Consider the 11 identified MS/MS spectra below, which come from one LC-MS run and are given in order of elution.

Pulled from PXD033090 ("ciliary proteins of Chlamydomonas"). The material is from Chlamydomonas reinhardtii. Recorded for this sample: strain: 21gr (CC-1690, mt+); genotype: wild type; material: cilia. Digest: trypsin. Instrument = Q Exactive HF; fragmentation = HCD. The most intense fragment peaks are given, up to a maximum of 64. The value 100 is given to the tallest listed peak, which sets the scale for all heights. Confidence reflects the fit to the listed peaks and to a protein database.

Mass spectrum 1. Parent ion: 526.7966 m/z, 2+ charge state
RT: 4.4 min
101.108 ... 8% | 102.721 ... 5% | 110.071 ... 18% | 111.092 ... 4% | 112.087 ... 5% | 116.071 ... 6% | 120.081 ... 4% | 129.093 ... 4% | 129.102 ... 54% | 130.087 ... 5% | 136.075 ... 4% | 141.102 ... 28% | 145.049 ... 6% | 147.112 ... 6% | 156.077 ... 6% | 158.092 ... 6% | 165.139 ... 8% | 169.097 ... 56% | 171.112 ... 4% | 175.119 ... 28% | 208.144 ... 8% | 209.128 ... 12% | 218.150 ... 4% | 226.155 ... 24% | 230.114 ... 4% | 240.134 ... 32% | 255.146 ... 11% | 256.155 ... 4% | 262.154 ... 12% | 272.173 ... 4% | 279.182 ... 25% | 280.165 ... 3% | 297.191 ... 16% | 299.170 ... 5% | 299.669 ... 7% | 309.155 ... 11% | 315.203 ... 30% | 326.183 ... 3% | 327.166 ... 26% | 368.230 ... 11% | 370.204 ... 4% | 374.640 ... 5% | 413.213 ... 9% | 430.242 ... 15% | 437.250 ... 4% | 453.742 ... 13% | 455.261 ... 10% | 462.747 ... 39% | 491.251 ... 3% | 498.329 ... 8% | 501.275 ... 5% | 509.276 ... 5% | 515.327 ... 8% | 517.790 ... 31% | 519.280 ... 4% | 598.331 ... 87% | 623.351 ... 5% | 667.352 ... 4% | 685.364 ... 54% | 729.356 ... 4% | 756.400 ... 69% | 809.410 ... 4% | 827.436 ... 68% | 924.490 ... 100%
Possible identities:
1. KPAASPAPASR, probability 99%
Theoretical neutral mass: 1051.5774 Da; Bond coverage: 9 of 10; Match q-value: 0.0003; Source protein: Uncharacterized protein (CHLRE_17g727550v5, A0A2K3CQR7); Precursor neutral mass: 1051.579 Da
Fragment assignments: a(1) 101.11 | R-NH3 immonium 112.09 | internal PA-CO 141.10 | y(1)-NH3 158.09 | internal PA 169.10 | y(1) 175.12 | b(2)-H2O 208.14 | b(2)-NH3 209.13 | b(2) 226.16 | internal AAS 230.11 | internal PAA 240.13 | y(2) 262.15 | b(3)-H2O 279.18 | b(3)-NH3 280.17 | b(3) 297.19 | y(6)^2+ 299.67 | internal PAAS 327.17 | b(4) 368.23 | y(4)-NH3 413.21 | y(4) 430.24 | b(5)-H2O 437.25 | y(10)-H2O^2+ 453.74 | b(5) 455.26 | y(10)^2+ 462.75 | y(5) 501.28 | parent-H2O^2+ 517.79 | y(6) 598.33 | b(7) 623.35 | y(7)-H2O 667.35 | y(7) 685.36 | y(8) 756.40 | y(9) 827.44 | y(10) 924.49

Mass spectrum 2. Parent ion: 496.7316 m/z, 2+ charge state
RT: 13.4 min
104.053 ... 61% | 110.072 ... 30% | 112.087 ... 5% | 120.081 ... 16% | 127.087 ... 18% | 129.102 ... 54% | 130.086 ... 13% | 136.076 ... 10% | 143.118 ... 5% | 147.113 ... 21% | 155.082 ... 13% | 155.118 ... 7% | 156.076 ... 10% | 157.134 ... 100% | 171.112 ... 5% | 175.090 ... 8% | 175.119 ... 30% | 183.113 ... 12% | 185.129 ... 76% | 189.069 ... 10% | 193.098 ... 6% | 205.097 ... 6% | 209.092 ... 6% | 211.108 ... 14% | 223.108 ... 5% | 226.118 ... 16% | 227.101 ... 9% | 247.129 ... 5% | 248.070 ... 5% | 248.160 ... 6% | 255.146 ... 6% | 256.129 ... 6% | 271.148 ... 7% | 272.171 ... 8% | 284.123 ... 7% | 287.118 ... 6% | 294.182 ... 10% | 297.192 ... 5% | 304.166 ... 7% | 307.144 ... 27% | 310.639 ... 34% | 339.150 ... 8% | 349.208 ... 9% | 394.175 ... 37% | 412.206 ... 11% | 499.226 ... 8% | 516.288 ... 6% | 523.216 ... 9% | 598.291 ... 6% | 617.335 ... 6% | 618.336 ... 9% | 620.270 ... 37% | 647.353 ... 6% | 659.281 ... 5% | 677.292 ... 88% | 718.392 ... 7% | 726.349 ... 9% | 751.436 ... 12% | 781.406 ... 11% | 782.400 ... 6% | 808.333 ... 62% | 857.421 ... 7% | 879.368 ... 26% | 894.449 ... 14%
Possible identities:
1. LAMGPESC(cam)K, probability 99%
Theoretical neutral mass: 991.4467 Da; Bond coverage: 8 of 8; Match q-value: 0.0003; Precursor neutral mass: 991.449 Da
Fragment assignments: M immonium 104.05 | internal GP-CO 127.09 | y(1)-H2O 129.10 | y(1)-NH3 130.09 | y(1) 147.11 | internal GP 155.08 | a(2) 157.13 | b(2) 185.13 | internal MG 189.07 | internal PE-H2O 209.09 | internal PE 227.10 | internal SC(cam) 248.07 | internal GPE 284.12 | y(2) 307.14 | y(5)^2+ 310.64 | y(6)^2+ 339.15 | y(3) 394.18 | y(4) 523.22 | y(5) 620.27 | y(6)-H2O 659.28 | y(6) 677.29 | y(7) 808.33 | y(8) 879.37

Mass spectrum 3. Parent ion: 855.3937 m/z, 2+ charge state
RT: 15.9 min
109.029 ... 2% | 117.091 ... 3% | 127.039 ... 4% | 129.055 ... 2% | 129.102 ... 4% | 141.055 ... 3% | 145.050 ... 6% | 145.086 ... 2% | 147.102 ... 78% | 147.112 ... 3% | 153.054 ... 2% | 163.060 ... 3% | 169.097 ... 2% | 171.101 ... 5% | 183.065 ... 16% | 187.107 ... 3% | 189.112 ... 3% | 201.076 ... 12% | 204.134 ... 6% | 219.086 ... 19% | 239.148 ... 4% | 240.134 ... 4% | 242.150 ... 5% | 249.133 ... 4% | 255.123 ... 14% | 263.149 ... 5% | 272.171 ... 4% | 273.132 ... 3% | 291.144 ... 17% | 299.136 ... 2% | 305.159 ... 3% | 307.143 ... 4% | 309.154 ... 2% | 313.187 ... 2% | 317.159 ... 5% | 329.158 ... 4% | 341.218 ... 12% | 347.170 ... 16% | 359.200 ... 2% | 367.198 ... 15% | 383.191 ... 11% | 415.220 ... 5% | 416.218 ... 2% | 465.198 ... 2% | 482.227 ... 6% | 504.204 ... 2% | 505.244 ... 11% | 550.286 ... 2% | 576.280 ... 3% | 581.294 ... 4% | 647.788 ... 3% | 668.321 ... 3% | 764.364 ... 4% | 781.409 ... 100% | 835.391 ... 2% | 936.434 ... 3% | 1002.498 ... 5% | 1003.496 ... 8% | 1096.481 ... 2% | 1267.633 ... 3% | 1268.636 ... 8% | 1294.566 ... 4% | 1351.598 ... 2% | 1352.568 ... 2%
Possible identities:
1. VSATGPTC(cam)TASTAPTC(cam)K, probability 90%
Theoretical neutral mass: 1708.7760 Da; Bond coverage: 11 of 16; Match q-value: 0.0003; Source protein: Uncharacterized protein (CHLRE_09g392867v5, A0A2K3DCH9); Precursor neutral mass: 1708.773 Da
Fragment assignments: y(1)-H2O 129.10 | y(1) 147.11 | b(2)-H2O 169.10 | b(2) 187.11 | b(3)-H2O 240.13 | y(2) 307.14 | b(5) 416.22 | y(4) 505.24 | y(5) 576.28 | y(12)^2+ 647.79 | y(7) 764.36 | y(8) 835.39 | y(9) 936.43 | y(10) 1096.48 | y(12) 1294.57 | y(13) 1351.60

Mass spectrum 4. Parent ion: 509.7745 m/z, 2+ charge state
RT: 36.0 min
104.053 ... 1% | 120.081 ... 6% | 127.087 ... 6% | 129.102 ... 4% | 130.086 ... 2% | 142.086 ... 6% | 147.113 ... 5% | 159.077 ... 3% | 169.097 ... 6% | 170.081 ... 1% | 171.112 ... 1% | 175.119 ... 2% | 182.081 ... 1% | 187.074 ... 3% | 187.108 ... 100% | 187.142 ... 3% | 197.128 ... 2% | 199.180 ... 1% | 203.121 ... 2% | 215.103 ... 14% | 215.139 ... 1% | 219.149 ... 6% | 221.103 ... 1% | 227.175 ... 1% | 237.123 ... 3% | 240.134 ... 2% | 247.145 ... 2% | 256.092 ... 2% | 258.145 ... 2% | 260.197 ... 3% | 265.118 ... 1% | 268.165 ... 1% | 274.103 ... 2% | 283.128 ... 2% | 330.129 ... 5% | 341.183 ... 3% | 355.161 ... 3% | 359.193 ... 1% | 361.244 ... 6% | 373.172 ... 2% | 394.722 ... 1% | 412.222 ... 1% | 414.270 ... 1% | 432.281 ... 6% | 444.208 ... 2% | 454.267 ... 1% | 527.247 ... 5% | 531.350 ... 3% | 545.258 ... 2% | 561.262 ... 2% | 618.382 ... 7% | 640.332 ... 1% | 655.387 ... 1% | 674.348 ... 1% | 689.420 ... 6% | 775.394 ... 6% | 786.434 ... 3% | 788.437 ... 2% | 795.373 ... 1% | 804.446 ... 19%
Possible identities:
1. DVN(deam)ASVATIK, probability 99%
Theoretical neutral mass: 1017.5342 Da; Bond coverage: 8 of 9; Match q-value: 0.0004; Precursor neutral mass: 1017.534 Da
Fragment assignments: y(1)-H2O 129.10 | y(1)-NH3 130.09 | y(1) 147.11 | internal AS 159.08 | internal VA 171.11 | a(2) 187.11 | internal TI-CO 187.14 | internal TI-H2O 197.13 | b(2) 215.10 | internal TI 215.14 | internal ASV-H2O 240.13 | internal N(deam)AS-H2O 256.09 | internal ASV 258.15 | y(2) 260.20 | internal N(deam)AS 274.10 | b(3) 330.13 | internal SVAT 359.19 | y(3) 361.24 | internal VN(deam)AS 373.17 | y(4)-H2O 414.27 | y(4) 432.28 | y(5) 531.35 | y(6) 618.38 | y(7) 689.42 | y(8)-H2O 786.43 | y(8) 804.45

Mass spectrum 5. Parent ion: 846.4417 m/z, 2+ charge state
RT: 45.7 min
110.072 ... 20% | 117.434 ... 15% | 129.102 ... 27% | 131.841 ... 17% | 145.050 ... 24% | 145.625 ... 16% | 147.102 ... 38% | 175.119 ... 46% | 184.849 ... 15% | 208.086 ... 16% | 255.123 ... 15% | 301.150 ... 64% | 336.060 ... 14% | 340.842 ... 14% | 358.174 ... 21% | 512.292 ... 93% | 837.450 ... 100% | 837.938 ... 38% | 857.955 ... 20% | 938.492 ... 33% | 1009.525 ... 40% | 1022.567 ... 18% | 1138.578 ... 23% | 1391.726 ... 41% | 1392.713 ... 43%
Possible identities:
1. KGN(deam)GPVEATPIDISHR, probability 90%
Theoretical neutral mass: 1690.8638 Da; Bond coverage: 8 of 15; Precursor neutral mass: 1690.869 Da
Fragment assignments: H immonium 110.07 | y(1) 175.12 | b(3) 301.15 | b(4) 358.17 | y(4) 512.29 | y(7) 837.45 | parent-NH3^2+ 837.94 | y(8) 938.49 | y(9) 1009.53 | y(10) 1138.58 | y(13) 1391.73

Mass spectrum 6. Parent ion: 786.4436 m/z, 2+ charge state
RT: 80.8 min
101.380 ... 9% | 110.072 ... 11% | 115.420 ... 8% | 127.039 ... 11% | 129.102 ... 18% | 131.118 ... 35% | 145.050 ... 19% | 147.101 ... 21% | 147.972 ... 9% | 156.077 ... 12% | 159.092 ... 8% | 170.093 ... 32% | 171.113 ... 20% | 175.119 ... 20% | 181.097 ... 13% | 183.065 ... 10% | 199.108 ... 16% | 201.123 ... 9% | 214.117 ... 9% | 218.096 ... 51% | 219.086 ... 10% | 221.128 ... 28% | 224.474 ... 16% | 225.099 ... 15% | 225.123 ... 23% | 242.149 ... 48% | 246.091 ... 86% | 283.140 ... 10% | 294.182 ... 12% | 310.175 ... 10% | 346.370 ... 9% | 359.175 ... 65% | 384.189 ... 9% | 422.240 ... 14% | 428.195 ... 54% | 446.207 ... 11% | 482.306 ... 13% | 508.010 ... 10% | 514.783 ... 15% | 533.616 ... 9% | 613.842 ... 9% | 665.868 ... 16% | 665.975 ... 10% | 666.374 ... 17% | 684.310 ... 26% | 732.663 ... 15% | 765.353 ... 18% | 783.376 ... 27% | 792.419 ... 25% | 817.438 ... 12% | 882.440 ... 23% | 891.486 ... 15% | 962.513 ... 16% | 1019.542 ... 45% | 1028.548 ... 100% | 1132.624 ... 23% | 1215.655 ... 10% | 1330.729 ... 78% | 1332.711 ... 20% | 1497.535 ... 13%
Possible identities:
1. IQPTIGAVQVTTSTR, probability 99%
Theoretical neutral mass: 1570.8679 Da; Bond coverage: 6 of 14; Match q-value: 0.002; Precursor neutral mass: 1570.873 Da
Fragment assignments: y(1) 175.12 | b(2)-NH3 225.12 | b(2) 242.15 | b(4)-H2O 422.24 | y(13)^2+ 665.87 | y(13)^2+ isotope 666.37 | y(7) 792.42 | y(8) 891.49 | y(10) 1019.54 | y(11) 1132.62 | y(12)-H2O 1215.66 | y(13) 1330.73

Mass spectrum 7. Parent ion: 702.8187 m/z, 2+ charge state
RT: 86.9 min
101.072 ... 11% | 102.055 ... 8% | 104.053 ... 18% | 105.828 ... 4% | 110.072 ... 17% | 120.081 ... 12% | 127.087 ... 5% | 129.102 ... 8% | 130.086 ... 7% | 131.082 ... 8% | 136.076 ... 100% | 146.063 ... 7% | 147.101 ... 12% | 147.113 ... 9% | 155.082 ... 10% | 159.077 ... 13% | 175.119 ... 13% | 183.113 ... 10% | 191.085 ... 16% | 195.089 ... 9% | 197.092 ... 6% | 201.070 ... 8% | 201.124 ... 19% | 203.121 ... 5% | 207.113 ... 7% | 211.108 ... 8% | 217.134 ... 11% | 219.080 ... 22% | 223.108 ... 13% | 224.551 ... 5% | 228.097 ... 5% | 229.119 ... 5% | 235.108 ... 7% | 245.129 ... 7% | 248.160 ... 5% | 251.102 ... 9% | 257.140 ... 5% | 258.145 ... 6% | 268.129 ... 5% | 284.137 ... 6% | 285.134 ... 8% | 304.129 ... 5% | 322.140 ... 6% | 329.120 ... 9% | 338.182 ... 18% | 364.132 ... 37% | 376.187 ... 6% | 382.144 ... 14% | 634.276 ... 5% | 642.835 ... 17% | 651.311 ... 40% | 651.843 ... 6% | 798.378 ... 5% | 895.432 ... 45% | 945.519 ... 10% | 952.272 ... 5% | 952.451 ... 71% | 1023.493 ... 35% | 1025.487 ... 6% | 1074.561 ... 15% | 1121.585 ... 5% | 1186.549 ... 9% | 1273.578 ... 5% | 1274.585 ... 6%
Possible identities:
1. MSYAGPFPSEYR, probability 99%
Theoretical neutral mass: 1403.6180 Da; Bond coverage: 9 of 11; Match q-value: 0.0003; Source protein: Dynein-1-beta heavy chain, flagellar inner arm I1 complex (DHC10, Q9MBF8); Precursor neutral mass: 1403.623 Da
Fragment assignments: E immonium 102.06 | M immonium 104.05 | F immonium 120.08 | internal GP-CO 127.09 | Y immonium 136.08 | internal GP 155.08 | y(1) 175.12 | a(2) 191.09 | b(2)-H2O 201.07 | internal YA-CO 207.11 | internal PF-CO 217.13 | b(2) 219.08 | internal SY-CO 223.11 | internal YA 235.11 | internal PF 245.13 | internal SY 251.10 | internal SYA-H2O 304.13 | internal SYA 322.14 | y(2) 338.18 | b(3)-H2O 364.13 | b(3) 382.14 | y(5)-NH3 634.28 | y(5) 651.31 | y(6) 798.38 | y(7) 895.43 | y(8) 952.45 | y(9) 1023.49 | y(10) 1186.55 | y(11) 1273.58 | y(11) isotope 1274.59

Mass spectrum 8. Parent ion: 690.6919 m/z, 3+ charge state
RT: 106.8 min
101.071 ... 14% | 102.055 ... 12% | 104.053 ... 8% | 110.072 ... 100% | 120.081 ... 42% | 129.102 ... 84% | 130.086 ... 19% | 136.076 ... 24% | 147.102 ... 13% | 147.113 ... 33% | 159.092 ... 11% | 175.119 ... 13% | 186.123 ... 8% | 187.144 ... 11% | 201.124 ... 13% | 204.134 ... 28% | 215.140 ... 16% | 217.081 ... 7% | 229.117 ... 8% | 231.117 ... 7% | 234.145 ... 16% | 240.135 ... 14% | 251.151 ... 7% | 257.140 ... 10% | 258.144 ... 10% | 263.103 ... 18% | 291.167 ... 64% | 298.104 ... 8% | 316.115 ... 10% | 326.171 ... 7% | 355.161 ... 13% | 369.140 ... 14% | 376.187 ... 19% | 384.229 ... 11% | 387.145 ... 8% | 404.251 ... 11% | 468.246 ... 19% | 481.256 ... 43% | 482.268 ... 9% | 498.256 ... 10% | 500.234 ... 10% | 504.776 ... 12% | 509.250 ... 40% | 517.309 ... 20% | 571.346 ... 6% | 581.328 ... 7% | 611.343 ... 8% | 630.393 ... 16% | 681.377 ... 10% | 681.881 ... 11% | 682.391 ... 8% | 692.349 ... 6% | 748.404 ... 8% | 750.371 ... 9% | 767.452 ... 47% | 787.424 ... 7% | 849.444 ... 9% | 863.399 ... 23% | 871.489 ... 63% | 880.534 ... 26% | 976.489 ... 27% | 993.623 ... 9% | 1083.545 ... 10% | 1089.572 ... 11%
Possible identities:
1. KETLVSEAQSFTHLTYSK via the M+1 peak, probability 99%
Theoretical neutral mass: 2068.0477 Da; Bond coverage: 10 of 17; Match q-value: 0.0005; Precursor neutral mass: 2069.054 Da (M+1 peak)
Fragment assignments: Q immonium 101.07 | E immonium 102.06 | H immonium 110.07 | F immonium 120.08 | y(1)-H2O 129.10 | y(1)-NH3 130.09 | Y immonium 136.08 | y(1) 147.11 | y(2) 234.15 | b(2)-H2O 240.14 | b(2) 258.14 | y(4) 498.26 | b(5) 571.35 | y(5) 611.34 | y(6) 748.40 | b(7) 787.42 | y(7) 849.44 | y(9) 1083.55

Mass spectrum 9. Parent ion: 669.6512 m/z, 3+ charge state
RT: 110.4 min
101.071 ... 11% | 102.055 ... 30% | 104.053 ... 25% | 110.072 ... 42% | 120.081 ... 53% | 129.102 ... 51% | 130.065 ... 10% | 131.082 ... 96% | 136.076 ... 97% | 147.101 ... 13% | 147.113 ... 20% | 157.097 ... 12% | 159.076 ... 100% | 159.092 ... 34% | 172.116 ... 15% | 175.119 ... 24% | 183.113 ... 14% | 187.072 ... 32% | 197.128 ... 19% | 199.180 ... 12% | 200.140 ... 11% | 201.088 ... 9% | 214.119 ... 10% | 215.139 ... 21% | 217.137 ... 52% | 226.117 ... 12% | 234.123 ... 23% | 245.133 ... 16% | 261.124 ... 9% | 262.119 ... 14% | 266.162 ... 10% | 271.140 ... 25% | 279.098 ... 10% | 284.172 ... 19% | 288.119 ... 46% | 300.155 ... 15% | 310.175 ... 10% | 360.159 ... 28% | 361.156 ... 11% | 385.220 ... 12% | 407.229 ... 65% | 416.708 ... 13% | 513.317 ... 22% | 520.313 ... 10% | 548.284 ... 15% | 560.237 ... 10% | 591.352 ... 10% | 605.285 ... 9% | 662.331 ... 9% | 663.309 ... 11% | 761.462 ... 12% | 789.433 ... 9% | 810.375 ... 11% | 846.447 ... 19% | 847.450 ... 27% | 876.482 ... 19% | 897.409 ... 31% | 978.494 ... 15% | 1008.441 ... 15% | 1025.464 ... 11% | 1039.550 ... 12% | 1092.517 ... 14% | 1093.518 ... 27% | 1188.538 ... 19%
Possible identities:
1. SAEIGVNFYQSFDYTHK via the M+1 peak, probability 99%
Theoretical neutral mass: 2004.9218 Da; Bond coverage: 11 of 16; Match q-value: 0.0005; Source protein: Pyruvate kinase (CHLRE_05g234700v5, A0A2K3DST4); Precursor neutral mass: 2005.932 Da (M+1 peak)
Fragment assignments: Q immonium 101.07 | E immonium 102.06 | H immonium 110.07 | F immonium 120.08 | y(1)-H2O 129.10 | a(2) 131.08 | Y immonium 136.08 | y(1) 147.11 | internal GV 157.10 | b(2) 159.08 | internal AE 201.09 | internal VN 214.12 | internal NF-CO 234.12 | internal NF 262.12 | y(2)-H2O 266.16 | internal GVN 271.14 | internal DY 279.10 | y(2) 284.17 | b(3) 288.12 | internal EIG 300.16 | y(3) 385.22 | y(4) 548.28 | y(5) 663.31 | y(6) 810.38 | y(7) 897.41 | y(8)-NH3 1008.44 | y(8) 1025.46 | y(9) 1188.54

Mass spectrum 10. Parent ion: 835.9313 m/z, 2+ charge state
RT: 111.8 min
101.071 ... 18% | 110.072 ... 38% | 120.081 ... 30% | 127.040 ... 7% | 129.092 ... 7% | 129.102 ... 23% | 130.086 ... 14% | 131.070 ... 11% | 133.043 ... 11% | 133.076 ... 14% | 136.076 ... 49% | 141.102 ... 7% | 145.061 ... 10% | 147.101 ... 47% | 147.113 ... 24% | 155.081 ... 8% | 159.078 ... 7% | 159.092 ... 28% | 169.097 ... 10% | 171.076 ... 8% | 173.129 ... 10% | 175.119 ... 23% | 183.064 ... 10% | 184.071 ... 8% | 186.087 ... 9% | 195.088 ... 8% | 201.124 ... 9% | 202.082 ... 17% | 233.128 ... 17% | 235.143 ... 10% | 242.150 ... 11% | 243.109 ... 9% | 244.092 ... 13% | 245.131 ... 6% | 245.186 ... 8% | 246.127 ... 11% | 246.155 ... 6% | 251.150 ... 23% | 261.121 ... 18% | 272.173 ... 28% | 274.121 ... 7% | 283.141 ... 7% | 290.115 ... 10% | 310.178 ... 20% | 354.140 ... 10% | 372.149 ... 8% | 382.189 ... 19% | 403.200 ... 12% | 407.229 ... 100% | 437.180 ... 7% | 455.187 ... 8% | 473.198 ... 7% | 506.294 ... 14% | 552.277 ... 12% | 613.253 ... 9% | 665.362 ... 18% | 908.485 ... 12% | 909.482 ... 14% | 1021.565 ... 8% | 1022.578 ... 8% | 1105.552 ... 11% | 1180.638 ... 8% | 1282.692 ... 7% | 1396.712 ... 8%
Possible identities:
1. SGGSTTSAISAMLVPYK via the M+1 peak, probability 99%
Theoretical neutral mass: 1668.8393 Da; Bond coverage: 8 of 16; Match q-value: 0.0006; Source protein: Uncharacterized protein (CHLRE_03g156700v5, A0A2K3DW27); Precursor neutral mass: 1669.848 Da (M+1 peak)
Fragment assignments: y(1)-H2O 129.10 | y(1)-NH3 130.09 | Y immonium 136.08 | b(2) 145.06 | y(1) 147.11 | b(3)-H2O 184.07 | b(3) 202.08 | internal SAM 290.12 | y(2) 310.18 | b(5)-H2O 372.15 | internal ISAM 403.20 | y(3) 407.23 | b(6)-H2O 473.20 | y(4) 506.29 | y(8) 908.49 | y(8) isotope 909.48 | y(9) 1021.57 | y(9) isotope 1022.58

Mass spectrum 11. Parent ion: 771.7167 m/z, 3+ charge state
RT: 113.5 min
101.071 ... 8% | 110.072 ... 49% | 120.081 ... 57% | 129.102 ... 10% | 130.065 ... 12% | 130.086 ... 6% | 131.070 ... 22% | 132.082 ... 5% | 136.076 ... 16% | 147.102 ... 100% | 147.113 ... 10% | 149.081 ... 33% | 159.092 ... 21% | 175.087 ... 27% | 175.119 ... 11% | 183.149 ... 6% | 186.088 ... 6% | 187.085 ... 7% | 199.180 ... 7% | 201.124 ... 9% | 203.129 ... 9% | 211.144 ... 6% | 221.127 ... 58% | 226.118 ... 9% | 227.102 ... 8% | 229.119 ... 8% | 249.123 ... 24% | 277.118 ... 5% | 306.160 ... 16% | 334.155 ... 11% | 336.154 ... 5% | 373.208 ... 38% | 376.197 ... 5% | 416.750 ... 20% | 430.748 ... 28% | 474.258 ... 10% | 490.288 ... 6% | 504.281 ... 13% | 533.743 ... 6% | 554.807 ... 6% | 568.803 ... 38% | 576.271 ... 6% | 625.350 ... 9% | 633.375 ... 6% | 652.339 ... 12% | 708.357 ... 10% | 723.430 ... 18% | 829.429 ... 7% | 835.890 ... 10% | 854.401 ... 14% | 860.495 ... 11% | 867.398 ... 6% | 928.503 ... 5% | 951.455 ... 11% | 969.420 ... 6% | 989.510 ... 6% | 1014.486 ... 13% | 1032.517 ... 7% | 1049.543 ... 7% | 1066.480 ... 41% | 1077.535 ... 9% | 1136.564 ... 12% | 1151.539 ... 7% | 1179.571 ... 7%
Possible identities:
1. TFSPDRYPIVGQGWSFTPEK via the M+1 peak, probability 90%
Theoretical neutral mass: 2311.1273 Da; Bond coverage: 9 of 19; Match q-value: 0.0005; Source protein: Uncharacterized protein (CHLRE_04g216000v5, A0A2K3DTQ6); Precursor neutral mass: 2312.128 Da (M+1 peak)
Fragment assignments: Q immonium 101.07 | F immonium 120.08 | y(1)-H2O 129.10 | y(1)-NH3 130.09 | Y immonium 136.08 | y(1) 147.11 | W immonium 159.09 | a(2) 221.13 | y(4)-NH3^2+ 229.12 | b(2) 249.12 | b(3) 336.15 | y(3) 373.21 | y(4) 474.26 | y(6) 708.36 | b(7) 867.40 | y(8) 951.46 | y(18)^2+ 1032.52 | a(9) 1049.54 | b(9) 1077.54